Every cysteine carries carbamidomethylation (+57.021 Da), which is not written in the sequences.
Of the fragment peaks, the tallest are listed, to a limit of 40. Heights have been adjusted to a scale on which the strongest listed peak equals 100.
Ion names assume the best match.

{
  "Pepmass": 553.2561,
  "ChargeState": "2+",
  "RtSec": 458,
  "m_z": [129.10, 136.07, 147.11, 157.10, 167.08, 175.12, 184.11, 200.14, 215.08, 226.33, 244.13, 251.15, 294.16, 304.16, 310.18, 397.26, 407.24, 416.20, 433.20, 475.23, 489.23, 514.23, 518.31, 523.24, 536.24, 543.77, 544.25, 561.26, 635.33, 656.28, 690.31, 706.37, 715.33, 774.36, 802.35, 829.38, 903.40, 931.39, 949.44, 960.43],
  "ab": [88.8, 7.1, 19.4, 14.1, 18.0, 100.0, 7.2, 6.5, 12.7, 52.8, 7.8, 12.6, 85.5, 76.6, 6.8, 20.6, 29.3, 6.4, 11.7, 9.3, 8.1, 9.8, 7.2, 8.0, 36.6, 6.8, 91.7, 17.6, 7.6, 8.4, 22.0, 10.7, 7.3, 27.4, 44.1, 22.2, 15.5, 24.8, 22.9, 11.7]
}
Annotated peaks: 175.12 is y_1 +R; 304.16 is y_2 +E; 433.20 is y_3 +E; 561.26 is y_4 +Q; 690.31 is y_5 +E; 489.23 is y_7++ +MR; 416.20 is b_3 +QMR; 802.35 is b_6 +EQE; 931.39 is b_7 +E; 829.38 is y_6-NH3; 960.43 is y_7-NH3; 656.28 is b_5-NH3; 774.36 is a_6; 903.40 is a_7; 544.25 is prec-H2O++
Peptide call: QMREQEER (near certain, 99%)
Mods: none
Mass error: -0.5 ppm
Intensity explained: 49%
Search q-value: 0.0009
Protein match: Glial fibrillary acidic protein (Gfap, P47819)
Organism: Rattus norvegicus

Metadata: Species of origin: Rattus norvegicus. The sample: strain: Brown Norway; material: visual cortex. The proteins were cleaved with trypsin. Tandem mass spectra were obtained on Orbitrap Exploris 480.